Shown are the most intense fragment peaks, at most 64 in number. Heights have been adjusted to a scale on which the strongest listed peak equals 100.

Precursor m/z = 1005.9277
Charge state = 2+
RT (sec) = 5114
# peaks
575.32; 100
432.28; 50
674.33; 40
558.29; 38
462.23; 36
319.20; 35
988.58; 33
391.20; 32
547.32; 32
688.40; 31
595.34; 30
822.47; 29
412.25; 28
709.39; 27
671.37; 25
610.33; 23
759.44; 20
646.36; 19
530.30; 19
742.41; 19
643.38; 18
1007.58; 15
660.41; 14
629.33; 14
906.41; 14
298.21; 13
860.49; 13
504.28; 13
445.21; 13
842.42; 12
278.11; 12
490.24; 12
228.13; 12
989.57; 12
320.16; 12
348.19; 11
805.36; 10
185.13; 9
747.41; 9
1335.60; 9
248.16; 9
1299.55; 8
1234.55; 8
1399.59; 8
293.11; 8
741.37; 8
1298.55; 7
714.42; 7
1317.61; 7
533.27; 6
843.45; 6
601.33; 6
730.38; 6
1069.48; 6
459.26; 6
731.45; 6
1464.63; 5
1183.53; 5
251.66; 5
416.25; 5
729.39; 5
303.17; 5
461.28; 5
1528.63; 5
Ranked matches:
- VGYYETDNYTMPSPAM[+15.9949]R: probable, 90%
Modifications: oxidation on M16 | Theoretical neutral mass: 2009.8499 Da | Error: -4.5 ppm | Share of listed intensity explained: 17% | Bond coverage: 10 of 16 | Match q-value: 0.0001 | Source protein: Fatty-acid amide hydrolase 1 (Faah, P97612) | Neutral mass: 2009.841 Da
Peak labels: {"320.16": "b3", "490.24": "y4", "610.33": "y6-CH4SO", "674.33": "y6", "741.37": "y7-CH4SO", "805.36": "y7", "906.41": "y8", "1069.48": "y9", "1183.53": "y10", "1234.55": "y11-CH4SO", "1298.55": "y11", "1299.55": "y11 M+1", "1335.60": "y12-CH4SO", "1399.59": "y12", "1464.63": "y13-CH4SO", "1528.63": "y13"}

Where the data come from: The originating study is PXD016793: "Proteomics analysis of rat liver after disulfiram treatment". Species of origin: Rattus norvegicus. Protein cleavage by trypsin. Run on Q Exactive, fragmented with HCD.